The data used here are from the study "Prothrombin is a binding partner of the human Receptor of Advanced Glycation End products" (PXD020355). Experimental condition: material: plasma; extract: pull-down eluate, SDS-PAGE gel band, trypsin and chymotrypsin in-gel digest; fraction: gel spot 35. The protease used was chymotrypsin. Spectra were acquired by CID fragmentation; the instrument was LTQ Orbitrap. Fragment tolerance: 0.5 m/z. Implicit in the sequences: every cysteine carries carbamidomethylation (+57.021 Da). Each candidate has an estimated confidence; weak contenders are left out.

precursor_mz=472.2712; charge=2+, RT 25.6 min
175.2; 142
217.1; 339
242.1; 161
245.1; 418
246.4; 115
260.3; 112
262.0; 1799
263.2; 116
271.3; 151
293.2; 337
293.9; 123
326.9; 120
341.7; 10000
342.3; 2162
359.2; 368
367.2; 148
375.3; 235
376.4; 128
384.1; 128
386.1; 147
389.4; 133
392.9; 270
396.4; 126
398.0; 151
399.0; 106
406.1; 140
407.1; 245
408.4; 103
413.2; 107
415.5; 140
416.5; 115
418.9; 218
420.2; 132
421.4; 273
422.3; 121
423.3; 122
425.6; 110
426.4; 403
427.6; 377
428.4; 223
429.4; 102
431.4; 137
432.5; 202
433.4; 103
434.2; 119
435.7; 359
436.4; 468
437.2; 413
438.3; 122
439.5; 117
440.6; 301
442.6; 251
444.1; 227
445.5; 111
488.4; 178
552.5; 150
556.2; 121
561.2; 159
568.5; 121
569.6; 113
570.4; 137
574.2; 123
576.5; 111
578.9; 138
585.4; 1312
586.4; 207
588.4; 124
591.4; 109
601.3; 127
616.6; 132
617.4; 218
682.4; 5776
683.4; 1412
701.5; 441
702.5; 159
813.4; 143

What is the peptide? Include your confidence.
#1 FNPPIISR | 99%

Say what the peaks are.
mz,ion
375.3,y3
585.4,y5
293.2,y5++
682.4,y6
341.7,y6++
359.2,b3
262.0,b2 or y2
586.4,y5 isotope
683.4,y6 isotope

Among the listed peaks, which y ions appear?
y3, y5 and y6.

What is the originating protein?
Coagulation factor V (F5, P12259), residues 2192 to 2199.

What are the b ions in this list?
b3.